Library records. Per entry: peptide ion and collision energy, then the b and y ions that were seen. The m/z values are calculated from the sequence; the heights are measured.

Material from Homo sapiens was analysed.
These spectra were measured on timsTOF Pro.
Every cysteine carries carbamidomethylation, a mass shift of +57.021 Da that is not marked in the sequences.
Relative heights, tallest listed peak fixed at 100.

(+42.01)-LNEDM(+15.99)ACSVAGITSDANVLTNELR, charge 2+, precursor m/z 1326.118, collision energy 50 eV
> m/z 399.187 I 33 b_3
> m/z 417.246 I 83 y_3
> m/z 531.289 I 81 y_4
> m/z 632.336 I 47 y_5
> m/z 661.250 I 46 b_5
> m/z 732.287 I 59 b_6
> m/z 745.420 I 100 y_6
> m/z 844.489 I 41 y_7
> m/z 892.318 I 62 b_7
> m/z 958.532 I 48 y_8
> m/z 979.350 I 80 b_8
> m/z 1029.569 I 43 y_9
> m/z 1078.418 I 30 b_9
> m/z 1144.596 I 9 y_10
> m/z 1149.455 I 58 b_10
> m/z 1206.477 I 10 b_11
> m/z 1231.628 I 32 y_11
> m/z 1319.561 I 21 b_12
> m/z 1332.675 I 30 y_12
> m/z 1502.781 I 32 y_14
> m/z 1573.818 I 9 y_15
> m/z 1622.667 I 57 b_15

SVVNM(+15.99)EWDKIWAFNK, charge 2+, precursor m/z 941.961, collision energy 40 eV
> m/z 261.156 I 73 y_2
> m/z 286.176 I 41 b_3
> m/z 400.219 I 47 b_4
> m/z 408.224 I 52 y_3
> m/z 479.261 I 100 y_4
> m/z 547.254 I 21 b_5
> m/z 665.341 I 50 y_5
> m/z 676.297 I 30 b_6
> m/z 778.425 I 35 y_6
> m/z 862.376 I 6 b_7
> m/z 906.520 I 53 y_7
> m/z 977.403 I 6 b_8
> m/z 1021.547 I 32 y_8
> m/z 1207.626 I 23 y_9
> m/z 1218.582 I 38 b_10
> m/z 1336.668 I 24 y_10
> m/z 1404.662 I 19 b_11
> m/z 1483.704 I 36 y_11
> m/z 1696.815 I 37 y_13

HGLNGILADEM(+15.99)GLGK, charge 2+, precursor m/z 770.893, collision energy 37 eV
> m/z 308.172 I 81 b_3
> m/z 317.218 I 37 y_3
> m/z 374.240 I 59 y_4
> m/z 422.215 I 46 b_4
> m/z 479.236 I 80 b_5
> m/z 521.275 I 53 y_5
> m/z 592.320 I 100 b_6
> m/z 650.318 I 78 y_6
> m/z 705.404 I 63 b_7
> m/z 765.345 I 9 y_7
> m/z 776.441 I 46 b_8
> m/z 836.382 I 52 y_8
> m/z 891.468 I 47 b_9
> m/z 949.466 I 56 y_9
> m/z 1020.511 I 32 b_10
> m/z 1062.550 I 9 y_10
> m/z 1119.571 I 19 y_11
> m/z 1394.673 I 35 b_14

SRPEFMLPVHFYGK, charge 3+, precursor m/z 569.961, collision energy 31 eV
> m/z 244.140 I 28 b_2
> m/z 341.193 I 16 b_3
> m/z 367.198 I 25 y_3
> m/z 374.676 I 64 b_6++
> m/z 375.700 I 35 y_6++
> m/z 424.227 I 37 y_7++
> m/z 431.218 I 15 b_7++
> m/z 470.236 I 61 b_4
> m/z 479.744 I 29 b_8++
> m/z 480.769 I 58 y_8++
> m/z 514.266 I 64 y_4
> m/z 546.289 I 26 y_9++
> m/z 597.808 I 39 b_10++
> m/z 617.304 I 100 b_5
> m/z 651.325 I 47 y_5
> m/z 671.342 I 43 b_11++
> m/z 684.344 I 35 y_11++
> m/z 748.345 I 96 b_6
> m/z 750.393 I 5 y_6
> m/z 781.385 I 16 b_13++
> m/z 847.446 I 39 y_7
> m/z 861.429 I 14 b_7
> m/z 958.482 I 13 b_8
> m/z 960.530 I 6 y_8
> m/z 1057.550 I 17 b_9

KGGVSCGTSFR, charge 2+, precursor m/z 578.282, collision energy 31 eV
> m/z 322.187 I 53 y_2
> m/z 342.214 I 100 b_4
> m/z 409.219 I 86 y_3
> m/z 429.246 I 86 b_5
> m/z 510.267 I 50 y_4
> m/z 567.289 I 43 y_5
> m/z 727.319 I 50 y_6
> m/z 747.345 I 50 b_8
> m/z 814.351 I 31 y_7
> m/z 913.420 I 74 y_8
> m/z 970.441 I 14 y_9
> m/z 981.446 I 40 b_10
> m/z 1027.463 I 69 y_10